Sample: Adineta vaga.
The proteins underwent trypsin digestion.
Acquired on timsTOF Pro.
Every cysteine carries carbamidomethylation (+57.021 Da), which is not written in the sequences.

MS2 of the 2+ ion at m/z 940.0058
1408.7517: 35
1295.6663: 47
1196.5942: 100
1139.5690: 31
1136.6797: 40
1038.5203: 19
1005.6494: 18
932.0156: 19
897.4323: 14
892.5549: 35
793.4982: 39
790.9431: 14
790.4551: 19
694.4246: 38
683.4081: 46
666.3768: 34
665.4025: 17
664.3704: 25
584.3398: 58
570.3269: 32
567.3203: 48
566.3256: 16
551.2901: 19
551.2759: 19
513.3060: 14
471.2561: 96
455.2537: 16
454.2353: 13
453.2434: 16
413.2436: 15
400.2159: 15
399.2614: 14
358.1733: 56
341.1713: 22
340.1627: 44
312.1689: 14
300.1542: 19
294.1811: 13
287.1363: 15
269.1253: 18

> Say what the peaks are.
294.1811 (y2 +FK), 551.2759 (y4 +EQ), 664.3704 (y5 +L), 1038.5203 (y8 +STW), 1139.5690 (y9 +T), 1196.5942 (y10 +G), 1295.6663 (y11 +V), 1408.7517 (y12 +L), 287.1363 (b3 +ANT), 358.1733 (b4 +A), 471.2561 (b5 +I), 584.3398 (b6 +L), 683.4081 (b7 +V), 269.1253 (b3-H2O), 340.1627 (b4-H2O), 453.2434 (b5-H2O), 454.2353 (b5-NH3), 566.3256 (b6-H2O), 567.3203 (b6-NH3), 665.4025 (b7-H2O), 666.3768 (b7-NH3), 399.2614 (int(TAIL)), 400.2159 (int(NTAI))

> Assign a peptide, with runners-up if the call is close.
ANTAILVGTSTWLEQFK
Confidence: highly likely
Not ruled out: ANTALLVGTSTWLEQFK - less likely
The I/L forms fit the peaks equally well.

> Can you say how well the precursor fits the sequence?
We calculate m/z 940.0016, so the error is +4.4 ppm.

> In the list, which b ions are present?
b3, b4, b5, b6 and b7.

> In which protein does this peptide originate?
Calx-beta domain-containing protein (EDS130_LOCUS27037, A0A814YTA0, Adineta ricciae), residues 728 to 744; number of other genes with the same peptide: 11.

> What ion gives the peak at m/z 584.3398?
The annotation at m/z 584.3398 is b6, which stands for the first 6 residues (ANTAIL), charge 1+.